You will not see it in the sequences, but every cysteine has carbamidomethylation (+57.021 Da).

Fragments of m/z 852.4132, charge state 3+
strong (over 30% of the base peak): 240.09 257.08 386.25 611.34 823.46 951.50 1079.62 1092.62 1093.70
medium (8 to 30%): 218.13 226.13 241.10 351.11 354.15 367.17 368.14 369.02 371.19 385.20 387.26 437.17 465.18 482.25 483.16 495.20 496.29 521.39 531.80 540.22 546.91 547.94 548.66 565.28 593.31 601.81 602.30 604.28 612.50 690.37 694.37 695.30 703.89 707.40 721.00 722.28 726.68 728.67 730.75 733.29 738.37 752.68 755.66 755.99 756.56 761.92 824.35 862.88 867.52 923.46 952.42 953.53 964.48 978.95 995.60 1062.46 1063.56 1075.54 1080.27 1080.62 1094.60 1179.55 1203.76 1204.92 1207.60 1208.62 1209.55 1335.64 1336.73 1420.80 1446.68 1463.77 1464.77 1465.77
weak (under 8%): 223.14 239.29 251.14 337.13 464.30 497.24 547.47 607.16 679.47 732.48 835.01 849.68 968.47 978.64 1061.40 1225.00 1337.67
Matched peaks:
y2 218.13
y4 386.25
y6 611.34
y8 867.52
y9 995.60
y10 1092.62
y10^2+ 546.91
b2 251.14
b4 437.17
b5 565.28
b6 694.37
b7 823.46
b8 951.50
b9 1079.62
b10 1207.60
b10^2+ 604.28
b11 1335.64
b12 1463.77
b12^2+ 732.48
y5-H2O 496.29
y9-NH3 978.64
b9-H2O 1061.40
b9-NH3 1062.46
a2 223.14
a10 1179.55
y4 isotope 387.26
y6 isotope 612.50
b7 isotope 824.35
b8 isotope 952.42
b9-NH3 isotope 1063.56
y10 isotope 1093.70
b10 isotope 1208.62
b11 isotope 1336.73
Call: HLGEQEEQQQQQPQQQPQPAAK
Certainty: very high
Calculated monoisotopic mass: 2554.2160 Da | Precursor mass error: +0.7 ppm | Explained intensity: 47% | Backbone bonds with an ion: 15 of 21 | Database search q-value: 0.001 | Protein: Uncharacterized protein (CHLRE_09g405701v5, A0A2K3DF94) | Protein's organism: Chlamydomonas reinhardtii | Precursor neutral mass: 2554.218 Da

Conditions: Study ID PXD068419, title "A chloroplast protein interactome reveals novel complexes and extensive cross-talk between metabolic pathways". The sample was taken from Chlamydomonas reinhardtii. Experimental condition: material: cells; genotype: expressing Venus-3xFLAG-tagged chloroplast protein; treatment: anti-FLAG affinity purification; medium: TP medium, air bubbling, 150 umol photons m-2 s-1 light; extract: FLAG pull-down eluate, in-gel tryptic digest. Proteolysis: trypsin. Instrument of acquisition: Orbitrap Fusion Lumos. Expect fragment mass errors of up to 0.5 m/z.